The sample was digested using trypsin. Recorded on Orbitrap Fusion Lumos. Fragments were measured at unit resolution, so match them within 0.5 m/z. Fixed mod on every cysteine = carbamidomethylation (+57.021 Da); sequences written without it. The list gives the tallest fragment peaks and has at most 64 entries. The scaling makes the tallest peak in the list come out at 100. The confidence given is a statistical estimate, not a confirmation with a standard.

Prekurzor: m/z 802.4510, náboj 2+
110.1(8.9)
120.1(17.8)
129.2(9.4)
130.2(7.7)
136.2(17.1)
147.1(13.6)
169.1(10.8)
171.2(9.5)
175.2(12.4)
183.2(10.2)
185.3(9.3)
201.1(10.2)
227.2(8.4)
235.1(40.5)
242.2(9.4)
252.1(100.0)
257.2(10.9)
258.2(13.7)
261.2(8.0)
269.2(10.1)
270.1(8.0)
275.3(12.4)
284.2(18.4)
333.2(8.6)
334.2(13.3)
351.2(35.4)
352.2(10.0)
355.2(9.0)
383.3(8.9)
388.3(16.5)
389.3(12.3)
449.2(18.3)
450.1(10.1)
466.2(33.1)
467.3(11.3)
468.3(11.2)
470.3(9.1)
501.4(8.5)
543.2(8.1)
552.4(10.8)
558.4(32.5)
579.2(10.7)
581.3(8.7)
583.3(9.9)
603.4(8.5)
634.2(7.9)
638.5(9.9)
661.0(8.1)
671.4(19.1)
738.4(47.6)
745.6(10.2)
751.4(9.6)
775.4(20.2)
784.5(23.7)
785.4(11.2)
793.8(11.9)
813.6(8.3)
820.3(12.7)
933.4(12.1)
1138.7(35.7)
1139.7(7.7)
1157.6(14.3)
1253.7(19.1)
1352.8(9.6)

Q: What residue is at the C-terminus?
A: Lysine, symbol K.

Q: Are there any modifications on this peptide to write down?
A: No, nothing to report.

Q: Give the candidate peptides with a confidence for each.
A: {"NHVDPAWLIGLLQK": "99%"}

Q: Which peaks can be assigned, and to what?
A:
147.1 → y1
275.3 → y2
388.3 → y3
501.4 → y4
558.4 → y5
671.4 → y6
784.5 → y7
1138.7 → y10
1253.7 → y11
1352.8 → y12
745.6 → y13++
252.1 → b2
351.2 → b3
466.2 → b4
634.2 → b6
820.3 → b7
933.4 → b8
552.4 → b10++
257.2 → y2-H2O
258.2 → y2-NH3
235.1 → b2-NH3
333.2 → b3-H2O
334.2 → b3-NH3
449.2 → b4-NH3
110.1 → H immonium
352.2 → b3 isotope
467.3 → b4 isotope
785.4 → y7 isotope
1139.7 → y10 isotope